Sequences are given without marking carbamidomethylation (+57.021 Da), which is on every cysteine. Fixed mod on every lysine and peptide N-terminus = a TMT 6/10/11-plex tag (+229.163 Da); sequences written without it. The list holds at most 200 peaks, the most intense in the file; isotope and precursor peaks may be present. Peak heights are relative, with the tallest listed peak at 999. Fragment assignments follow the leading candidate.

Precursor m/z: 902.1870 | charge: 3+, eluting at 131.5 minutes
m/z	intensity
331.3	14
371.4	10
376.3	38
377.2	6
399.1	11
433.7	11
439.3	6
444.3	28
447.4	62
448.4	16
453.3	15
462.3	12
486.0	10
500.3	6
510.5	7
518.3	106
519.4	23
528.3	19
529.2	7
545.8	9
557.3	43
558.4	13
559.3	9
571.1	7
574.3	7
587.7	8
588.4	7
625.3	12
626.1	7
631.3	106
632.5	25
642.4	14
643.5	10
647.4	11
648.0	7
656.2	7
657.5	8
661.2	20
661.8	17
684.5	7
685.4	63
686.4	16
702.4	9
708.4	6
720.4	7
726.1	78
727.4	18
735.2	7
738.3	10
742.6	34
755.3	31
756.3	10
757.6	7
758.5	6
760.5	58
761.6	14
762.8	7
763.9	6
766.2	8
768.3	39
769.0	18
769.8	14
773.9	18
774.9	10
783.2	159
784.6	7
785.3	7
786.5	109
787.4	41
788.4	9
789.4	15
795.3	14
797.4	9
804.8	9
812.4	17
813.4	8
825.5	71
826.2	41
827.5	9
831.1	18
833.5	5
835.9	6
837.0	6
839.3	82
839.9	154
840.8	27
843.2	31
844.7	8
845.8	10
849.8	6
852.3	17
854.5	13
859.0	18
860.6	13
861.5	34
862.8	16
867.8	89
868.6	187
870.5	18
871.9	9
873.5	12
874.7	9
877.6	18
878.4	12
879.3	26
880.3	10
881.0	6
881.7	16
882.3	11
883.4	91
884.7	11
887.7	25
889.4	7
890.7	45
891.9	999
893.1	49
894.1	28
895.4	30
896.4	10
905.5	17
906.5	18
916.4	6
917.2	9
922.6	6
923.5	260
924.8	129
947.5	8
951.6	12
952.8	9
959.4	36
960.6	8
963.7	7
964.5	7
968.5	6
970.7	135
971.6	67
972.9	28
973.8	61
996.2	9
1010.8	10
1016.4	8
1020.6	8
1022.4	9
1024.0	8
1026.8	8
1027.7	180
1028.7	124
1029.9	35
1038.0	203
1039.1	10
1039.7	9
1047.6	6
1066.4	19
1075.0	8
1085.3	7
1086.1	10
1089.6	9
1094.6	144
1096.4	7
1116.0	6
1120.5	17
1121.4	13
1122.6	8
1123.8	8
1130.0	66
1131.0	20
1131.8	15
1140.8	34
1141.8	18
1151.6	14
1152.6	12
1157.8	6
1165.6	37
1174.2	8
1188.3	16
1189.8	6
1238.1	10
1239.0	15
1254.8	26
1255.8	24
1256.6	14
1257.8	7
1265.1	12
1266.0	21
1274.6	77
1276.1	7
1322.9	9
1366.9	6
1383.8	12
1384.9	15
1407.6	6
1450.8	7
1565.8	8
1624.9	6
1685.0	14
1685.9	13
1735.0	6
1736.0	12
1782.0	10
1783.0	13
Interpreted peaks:
mz,ion
376.3,y1
377.2,y1 iso1
444.3,b2
447.4,y2
448.4,y2 iso1
518.3,y3
519.4,y3 iso1
557.3,b3
558.4,b3 iso1
631.3,y4
632.5,y4 iso1
685.4,b4
686.4,b4 iso1
726.1,b11(2+)
760.5,y5
761.6,y5 iso1
783.2,b12(2+)
786.5,b5
787.4,b5 iso1
839.9,b13(2+)
843.2,y14(2+)
867.8,b14(2+)
891.9,y15(2+)
923.5,b6
970.7,y7
971.6,y7 iso1
1027.7,y8
1028.7,y8 iso1
1038.0,b17(2+)
1094.6,b18(2+)
1140.8,y9
1141.8,y9 iso1
1165.6,b20(2+)
1254.8,y10
1255.8,y10 iso1
Suggested sequence: TLLQTHPPGFENLGPLEIAAK (confidence 0.99)
Modifications: only the fixed ones; Elemental formula: C119[13C]8H204N28[15N]2O34; Precursor error: +1.0 ppm; Bonds covered: 15 of 20; Protein: Membrane carrier 2 (PAPYR_3574, M4QUY4); Residues: 133-153

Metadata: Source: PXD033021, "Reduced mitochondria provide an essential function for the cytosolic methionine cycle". This sample is of Paratrimastix pyriformis origin. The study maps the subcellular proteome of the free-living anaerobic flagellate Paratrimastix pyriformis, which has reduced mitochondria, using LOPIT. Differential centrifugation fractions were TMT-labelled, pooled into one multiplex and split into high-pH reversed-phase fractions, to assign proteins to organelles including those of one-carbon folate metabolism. Sample conditions: material: cells; tmt channels: differential centrifugation subcellular fractions (LOPIT). Peptides were produced with trypsin as the protease. Spectra were recorded on Orbitrap Fusion using CID fragmentation. Fragment masses are of low resolution, good to about 0.5 m/z.